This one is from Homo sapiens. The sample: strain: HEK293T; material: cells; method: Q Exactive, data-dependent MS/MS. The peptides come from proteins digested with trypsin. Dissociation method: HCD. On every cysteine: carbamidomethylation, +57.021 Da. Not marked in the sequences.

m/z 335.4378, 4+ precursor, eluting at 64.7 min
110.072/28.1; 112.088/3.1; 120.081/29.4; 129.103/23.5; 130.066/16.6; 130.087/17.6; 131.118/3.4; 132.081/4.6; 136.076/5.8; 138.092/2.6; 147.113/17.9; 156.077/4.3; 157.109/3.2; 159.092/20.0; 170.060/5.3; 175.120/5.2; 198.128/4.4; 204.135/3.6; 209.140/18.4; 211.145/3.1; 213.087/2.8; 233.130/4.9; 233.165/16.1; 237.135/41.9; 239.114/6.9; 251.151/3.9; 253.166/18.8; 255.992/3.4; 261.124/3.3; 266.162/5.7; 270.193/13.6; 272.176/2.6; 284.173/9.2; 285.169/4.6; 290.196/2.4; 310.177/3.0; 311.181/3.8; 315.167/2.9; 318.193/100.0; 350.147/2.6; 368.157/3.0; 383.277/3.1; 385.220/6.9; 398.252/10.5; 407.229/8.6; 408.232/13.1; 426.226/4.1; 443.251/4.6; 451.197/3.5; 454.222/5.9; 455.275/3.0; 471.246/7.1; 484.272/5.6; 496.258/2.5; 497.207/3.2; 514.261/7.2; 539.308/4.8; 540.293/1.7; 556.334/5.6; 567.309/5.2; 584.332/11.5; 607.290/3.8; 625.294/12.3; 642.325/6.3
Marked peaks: {"y1": 147.11, "y2": 284.17, "y3": 385.22, "y4": 514.26, "y5": 642.33, "y7^2": 471.25, "b2": 270.19, "b3": 398.25, "b4": 584.33, "y1-H2O": 129.10, "y1-NH3": 130.09, "y2-H2O": 266.16, "y5-NH3": 625.29, "b2-NH3": 253.17, "b4-NH3": 567.31, "a4": 556.33, "internal-ETH-H2O": 350.15, "internal-ETH": 368.16, "immonium H": 110.07, "immonium R-NH3": 112.09, "immonium W": 159.09}
Peptide: LRQWLQETHK
Est. probability: 99%
Modified residues: none
Monoisotopic mass: 1337.7204 Da
Precursor mass error: +1.2 ppm
Share of listed intensity explained: 38%
Source protein: SEC14-like protein 1 (SEC14L1, Q92503)
Residues: 262-271
Order not fixed by the main ion series: L1-R2